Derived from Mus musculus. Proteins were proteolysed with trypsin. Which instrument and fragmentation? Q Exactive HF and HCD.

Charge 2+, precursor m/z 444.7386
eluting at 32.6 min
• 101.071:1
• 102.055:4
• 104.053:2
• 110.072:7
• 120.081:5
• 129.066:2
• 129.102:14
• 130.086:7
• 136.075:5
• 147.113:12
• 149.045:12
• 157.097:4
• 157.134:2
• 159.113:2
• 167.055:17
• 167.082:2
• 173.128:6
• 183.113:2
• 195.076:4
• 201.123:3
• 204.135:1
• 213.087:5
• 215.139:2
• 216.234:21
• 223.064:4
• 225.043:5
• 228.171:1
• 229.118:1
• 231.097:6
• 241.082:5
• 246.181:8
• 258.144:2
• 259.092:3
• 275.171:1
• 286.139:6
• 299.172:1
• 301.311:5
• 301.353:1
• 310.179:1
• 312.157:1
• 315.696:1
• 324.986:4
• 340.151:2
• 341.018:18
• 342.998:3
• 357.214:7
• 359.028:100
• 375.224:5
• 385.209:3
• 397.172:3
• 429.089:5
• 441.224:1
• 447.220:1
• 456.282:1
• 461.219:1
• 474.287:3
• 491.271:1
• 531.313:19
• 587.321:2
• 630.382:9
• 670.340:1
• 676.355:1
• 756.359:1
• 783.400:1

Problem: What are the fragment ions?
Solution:
102.055 → a1
129.102 → y1-H2O
130.086 → y1-NH3
147.113 → y1
228.171 → y2-H2O
231.097 → a2
241.082 → b2-H2O
246.181 → y2
259.092 → b2
286.139 → int. EVG
315.696 → y6²⁺
340.151 → b3-H2O
357.214 → y3-H2O
375.224 → y3
385.209 → int. EVGV
397.172 → b4-H2O
456.282 → y4-H2O
474.287 → y4
531.313 → y5
630.382 → y6

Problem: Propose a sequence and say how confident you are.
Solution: EEVGVEVK
Estimated confidence: 0.99

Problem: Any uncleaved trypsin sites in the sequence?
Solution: No missed sites.